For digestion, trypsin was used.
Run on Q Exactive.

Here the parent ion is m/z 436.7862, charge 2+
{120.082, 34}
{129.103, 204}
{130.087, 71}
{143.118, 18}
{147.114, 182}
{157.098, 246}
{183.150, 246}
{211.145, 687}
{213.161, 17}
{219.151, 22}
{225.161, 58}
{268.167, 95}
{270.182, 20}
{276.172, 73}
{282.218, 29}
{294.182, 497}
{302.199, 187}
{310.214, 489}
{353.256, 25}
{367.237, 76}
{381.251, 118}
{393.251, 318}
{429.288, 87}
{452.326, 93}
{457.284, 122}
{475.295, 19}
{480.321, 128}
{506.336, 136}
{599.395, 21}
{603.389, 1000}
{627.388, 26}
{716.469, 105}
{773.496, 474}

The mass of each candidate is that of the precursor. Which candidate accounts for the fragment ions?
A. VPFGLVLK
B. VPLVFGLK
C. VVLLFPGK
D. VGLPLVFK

Answer: D, VGLPLVFK. Number of matched b and y ions: 2 for A, 3 for B, 2 for C and 12 for D.

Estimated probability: 0.99
What each peak is:
| m/z | ion |
|---|---|
| 120.08 | immonium F |
| 129.10 | a2 |
| 130.09 | y1-NH3 |
| 147.11 | y1 |
| 157.10 | b2 |
| 183.15 | LP-CO internal |
| 211.15 | LP internal |
| 213.16 | LV internal |
| 268.17 | GLP internal |
| 270.18 | b3 |
| 276.17 | y2-H2O |
| 294.18 | y2 |
| 302.20 | y5++ |
| 310.21 | PLV internal |
| 367.24 | b4 |
| 381.25 | GLPL internal |
| 393.25 | y3 |
| 452.33 | a5 |
| 457.28 | PLVF internal |
| 480.32 | b5 |
| 506.34 | y4 |
| 603.39 | y5 |
| 716.47 | y6 |
| 773.50 | y7 |